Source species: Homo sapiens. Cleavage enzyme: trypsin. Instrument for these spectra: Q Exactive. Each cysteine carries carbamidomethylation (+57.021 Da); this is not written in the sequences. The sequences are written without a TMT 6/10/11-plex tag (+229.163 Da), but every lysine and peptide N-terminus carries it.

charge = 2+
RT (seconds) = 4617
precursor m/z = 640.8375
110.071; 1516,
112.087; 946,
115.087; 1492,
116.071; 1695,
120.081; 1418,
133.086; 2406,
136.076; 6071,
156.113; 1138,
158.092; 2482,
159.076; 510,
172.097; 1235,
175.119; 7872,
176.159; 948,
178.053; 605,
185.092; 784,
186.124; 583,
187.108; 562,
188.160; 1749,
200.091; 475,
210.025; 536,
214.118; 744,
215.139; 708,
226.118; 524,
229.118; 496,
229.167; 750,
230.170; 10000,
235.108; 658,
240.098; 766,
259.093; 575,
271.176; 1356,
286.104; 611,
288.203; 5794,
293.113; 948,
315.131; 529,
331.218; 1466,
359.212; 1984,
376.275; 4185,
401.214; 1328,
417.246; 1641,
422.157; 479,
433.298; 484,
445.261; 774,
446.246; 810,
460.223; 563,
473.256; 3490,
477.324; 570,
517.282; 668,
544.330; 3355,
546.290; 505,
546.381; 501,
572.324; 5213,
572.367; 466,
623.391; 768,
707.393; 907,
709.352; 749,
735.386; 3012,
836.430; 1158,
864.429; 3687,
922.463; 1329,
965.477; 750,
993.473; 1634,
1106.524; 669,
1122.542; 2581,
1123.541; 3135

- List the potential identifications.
  ENVYEELR
P(correct): 99%

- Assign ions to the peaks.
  [(112.087, "immonium R-NH3"), (136.076, "immonium Y"), (158.092, "y_1-NH3"), (175.119, "y_1"), (186.124, "internal NV-CO"), (214.118, "internal NV"), (230.170, "cleaved tag"), (259.093, "internal EE"), (271.176, "y_2-NH3"), (288.203, "y_2"), (293.113, "internal YE"), (331.218, "a_1"), (359.212, "b_1"), (417.246, "y_3"), (422.157, "internal YEE"), (445.261, "a_2"), (473.256, "b_2"), (544.330, "a_3"), (546.290, "y_4"), (572.324, "b_3"), (707.393, "a_4"), (709.352, "y_5"), (735.386, "b_4"), (836.430, "a_5"), (864.429, "b_5"), (922.463, "y_7"), (965.477, "a_6"), (993.473, "b_6")]